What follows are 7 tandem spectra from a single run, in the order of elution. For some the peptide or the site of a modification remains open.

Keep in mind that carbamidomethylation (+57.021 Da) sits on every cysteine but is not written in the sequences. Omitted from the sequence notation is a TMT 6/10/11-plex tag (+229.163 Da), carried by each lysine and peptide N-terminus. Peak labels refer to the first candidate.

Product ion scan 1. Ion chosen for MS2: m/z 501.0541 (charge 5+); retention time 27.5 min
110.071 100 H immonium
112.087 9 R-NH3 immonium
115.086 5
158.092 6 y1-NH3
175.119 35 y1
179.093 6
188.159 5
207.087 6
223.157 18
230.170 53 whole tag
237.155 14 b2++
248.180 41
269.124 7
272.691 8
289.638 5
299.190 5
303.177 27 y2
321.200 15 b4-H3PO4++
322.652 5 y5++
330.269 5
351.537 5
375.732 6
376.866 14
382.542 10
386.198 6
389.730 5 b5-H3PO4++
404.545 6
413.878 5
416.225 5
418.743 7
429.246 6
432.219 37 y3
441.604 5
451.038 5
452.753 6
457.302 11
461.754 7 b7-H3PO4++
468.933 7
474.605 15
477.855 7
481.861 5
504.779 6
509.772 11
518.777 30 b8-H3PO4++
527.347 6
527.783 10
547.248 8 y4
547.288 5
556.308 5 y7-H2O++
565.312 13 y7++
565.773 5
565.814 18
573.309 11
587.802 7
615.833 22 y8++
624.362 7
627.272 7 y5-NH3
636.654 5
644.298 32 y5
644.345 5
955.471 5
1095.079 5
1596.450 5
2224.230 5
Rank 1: RSVS[Phospho]HGSNHTQKPDEQR, probability 95%
Chemical formula: C94[13C]8H168N33[15N]2O36P; Intensity explained: 55%; Taxon: Homo sapiens; Precursor neutral mass: 2500.234 Da

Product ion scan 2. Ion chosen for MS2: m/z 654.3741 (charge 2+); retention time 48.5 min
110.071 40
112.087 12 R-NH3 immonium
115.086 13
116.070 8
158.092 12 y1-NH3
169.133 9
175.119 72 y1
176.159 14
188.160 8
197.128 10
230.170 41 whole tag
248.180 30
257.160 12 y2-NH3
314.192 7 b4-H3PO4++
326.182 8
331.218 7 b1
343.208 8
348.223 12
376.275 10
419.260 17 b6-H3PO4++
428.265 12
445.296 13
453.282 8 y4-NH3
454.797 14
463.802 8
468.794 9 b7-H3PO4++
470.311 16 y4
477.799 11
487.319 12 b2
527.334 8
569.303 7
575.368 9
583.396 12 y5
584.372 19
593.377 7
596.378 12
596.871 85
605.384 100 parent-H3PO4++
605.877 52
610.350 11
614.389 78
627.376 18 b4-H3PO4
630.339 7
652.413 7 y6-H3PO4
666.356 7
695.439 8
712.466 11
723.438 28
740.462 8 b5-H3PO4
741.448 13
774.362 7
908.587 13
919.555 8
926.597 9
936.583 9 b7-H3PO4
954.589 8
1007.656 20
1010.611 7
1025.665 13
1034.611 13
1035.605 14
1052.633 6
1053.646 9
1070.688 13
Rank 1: TRAS[Phospho]LPVVR, probability 99%
Chemical formula: C51[13C]4H100N16[15N]O17P; Intensity explained: 34%; Taxon: Homo sapiens; Precursor neutral mass: 1306.734 Da

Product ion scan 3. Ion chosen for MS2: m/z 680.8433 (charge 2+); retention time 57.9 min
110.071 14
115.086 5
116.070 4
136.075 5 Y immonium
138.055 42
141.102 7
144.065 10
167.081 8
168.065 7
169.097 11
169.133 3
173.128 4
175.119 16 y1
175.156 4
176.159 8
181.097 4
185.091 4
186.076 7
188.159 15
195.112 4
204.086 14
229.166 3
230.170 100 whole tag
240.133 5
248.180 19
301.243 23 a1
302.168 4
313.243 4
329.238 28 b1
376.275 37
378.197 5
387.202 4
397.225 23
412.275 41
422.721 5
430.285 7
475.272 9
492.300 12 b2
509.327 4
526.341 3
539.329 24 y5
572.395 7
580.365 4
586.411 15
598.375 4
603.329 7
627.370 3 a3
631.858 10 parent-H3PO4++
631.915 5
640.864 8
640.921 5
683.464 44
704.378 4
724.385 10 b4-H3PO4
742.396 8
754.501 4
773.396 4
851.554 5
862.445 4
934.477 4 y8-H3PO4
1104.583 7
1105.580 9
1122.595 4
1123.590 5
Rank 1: VYYS[Phospho]PPVAR, probability 90%
Chemical formula: C58[13C]4H95N13[15N]O18P; Intensity explained: 32%; Taxon: Homo sapiens; Precursor neutral mass: 1359.672 Da

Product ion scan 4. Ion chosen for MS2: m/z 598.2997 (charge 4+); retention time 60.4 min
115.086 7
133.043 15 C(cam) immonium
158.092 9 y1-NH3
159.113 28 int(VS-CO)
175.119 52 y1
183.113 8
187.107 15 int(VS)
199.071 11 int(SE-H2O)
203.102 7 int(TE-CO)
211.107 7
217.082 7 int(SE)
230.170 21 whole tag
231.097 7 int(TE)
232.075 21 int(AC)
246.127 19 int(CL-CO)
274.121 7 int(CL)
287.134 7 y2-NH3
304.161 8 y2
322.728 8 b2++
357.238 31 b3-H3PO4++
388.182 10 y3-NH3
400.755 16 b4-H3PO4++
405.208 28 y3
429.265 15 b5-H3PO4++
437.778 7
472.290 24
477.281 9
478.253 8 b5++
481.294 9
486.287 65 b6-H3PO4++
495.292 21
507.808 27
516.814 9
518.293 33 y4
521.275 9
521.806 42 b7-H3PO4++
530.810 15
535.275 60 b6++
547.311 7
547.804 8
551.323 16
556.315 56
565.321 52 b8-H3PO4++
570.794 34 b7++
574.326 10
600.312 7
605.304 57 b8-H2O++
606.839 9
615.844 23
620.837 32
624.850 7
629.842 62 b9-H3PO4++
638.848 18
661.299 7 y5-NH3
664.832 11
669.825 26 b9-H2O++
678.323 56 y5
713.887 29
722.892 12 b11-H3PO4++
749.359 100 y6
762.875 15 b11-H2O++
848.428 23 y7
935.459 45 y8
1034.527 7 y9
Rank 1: KGS[Phospho]SGNASEVSVACLTER, probability 90%; KGSS[Phospho]GNASEVSVACLTER, probability 5%
Chemical formula: C89[13C]8H167N26[15N]2O37PS; Intensity explained: 73%; Taxon: Homo sapiens; Precursor neutral mass: 2389.170 Da

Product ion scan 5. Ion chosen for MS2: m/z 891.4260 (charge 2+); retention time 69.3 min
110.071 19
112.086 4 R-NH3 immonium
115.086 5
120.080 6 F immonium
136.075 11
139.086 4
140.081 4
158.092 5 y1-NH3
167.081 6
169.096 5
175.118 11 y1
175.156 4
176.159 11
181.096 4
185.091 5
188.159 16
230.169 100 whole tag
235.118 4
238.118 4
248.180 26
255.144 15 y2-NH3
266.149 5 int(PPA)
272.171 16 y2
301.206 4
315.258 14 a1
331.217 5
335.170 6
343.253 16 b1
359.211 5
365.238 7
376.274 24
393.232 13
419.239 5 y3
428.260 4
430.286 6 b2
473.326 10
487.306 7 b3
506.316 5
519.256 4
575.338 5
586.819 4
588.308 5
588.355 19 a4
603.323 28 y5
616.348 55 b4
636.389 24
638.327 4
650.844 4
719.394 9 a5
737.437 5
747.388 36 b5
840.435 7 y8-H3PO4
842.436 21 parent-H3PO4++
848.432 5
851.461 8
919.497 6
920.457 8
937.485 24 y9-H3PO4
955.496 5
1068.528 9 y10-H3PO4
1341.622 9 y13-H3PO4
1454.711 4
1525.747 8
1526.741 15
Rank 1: LSGEMPPAS[Phospho]PSFPR, probability 99%
Chemical formula: C73[13C]4H122N18[15N]O25PS; Intensity explained: 57%; Taxon: Homo sapiens; Precursor neutral mass: 1780.837 Da

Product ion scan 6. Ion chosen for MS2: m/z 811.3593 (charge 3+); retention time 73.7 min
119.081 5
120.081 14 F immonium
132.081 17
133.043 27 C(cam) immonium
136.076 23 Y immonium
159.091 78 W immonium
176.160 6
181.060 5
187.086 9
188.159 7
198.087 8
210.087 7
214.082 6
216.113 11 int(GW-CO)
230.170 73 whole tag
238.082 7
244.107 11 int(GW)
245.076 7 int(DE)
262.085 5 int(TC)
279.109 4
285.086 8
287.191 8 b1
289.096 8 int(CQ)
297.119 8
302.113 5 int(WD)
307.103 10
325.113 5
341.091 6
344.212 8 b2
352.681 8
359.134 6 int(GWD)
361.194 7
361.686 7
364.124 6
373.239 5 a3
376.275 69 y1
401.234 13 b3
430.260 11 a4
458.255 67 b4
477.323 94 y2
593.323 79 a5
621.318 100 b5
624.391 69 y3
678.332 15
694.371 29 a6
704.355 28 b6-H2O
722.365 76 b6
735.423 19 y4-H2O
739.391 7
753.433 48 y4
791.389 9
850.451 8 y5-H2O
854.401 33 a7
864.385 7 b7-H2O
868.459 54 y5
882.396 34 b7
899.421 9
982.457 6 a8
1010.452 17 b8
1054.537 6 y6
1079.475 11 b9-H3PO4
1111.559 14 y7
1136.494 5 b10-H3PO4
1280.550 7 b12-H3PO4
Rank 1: GGGGYTCQS[Phospho]GSGWDEFTK, probability 70%; GGGGYTCQSGS[Phospho]GWDEFTK, probability 30%
Taxon: Homo sapiens; Precursor neutral mass: 2431.056 Da

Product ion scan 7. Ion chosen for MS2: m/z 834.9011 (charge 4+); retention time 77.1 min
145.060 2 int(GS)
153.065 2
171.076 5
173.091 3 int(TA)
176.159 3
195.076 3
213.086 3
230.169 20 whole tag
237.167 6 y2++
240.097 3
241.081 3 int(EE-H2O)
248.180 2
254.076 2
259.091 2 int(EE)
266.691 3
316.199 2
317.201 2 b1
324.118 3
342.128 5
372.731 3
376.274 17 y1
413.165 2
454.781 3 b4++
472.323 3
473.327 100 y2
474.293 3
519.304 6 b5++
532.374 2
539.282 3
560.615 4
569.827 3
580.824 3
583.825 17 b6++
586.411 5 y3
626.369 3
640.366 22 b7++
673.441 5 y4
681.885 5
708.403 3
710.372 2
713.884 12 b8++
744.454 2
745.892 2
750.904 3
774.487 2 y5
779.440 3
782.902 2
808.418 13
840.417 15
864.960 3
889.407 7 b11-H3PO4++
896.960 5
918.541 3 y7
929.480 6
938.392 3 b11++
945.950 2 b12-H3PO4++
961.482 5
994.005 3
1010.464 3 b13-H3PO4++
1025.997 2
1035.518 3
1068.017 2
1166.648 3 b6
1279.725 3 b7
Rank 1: SFSKEELM[Oxidation]S[Phospho]S[Phospho]DLEETAGSTSIPK, probability 99%
Chemical formula: C128[13C]12H231N28[15N]3O55P2S; Intensity explained: 63%; Taxon: Homo sapiens; Precursor neutral mass: 3335.575 Da

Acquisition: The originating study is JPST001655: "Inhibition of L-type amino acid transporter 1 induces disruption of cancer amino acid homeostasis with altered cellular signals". Taxonomy: Homo sapiens. Conditions of this sample: material: biliary tract cancer cells; strain: KKU-213; time: 30 min; extract: Fe(III)-IMAC phosphopeptide enrichment. Proteins were subjected to digestion with trypsin. Source instrument: Q Exactive.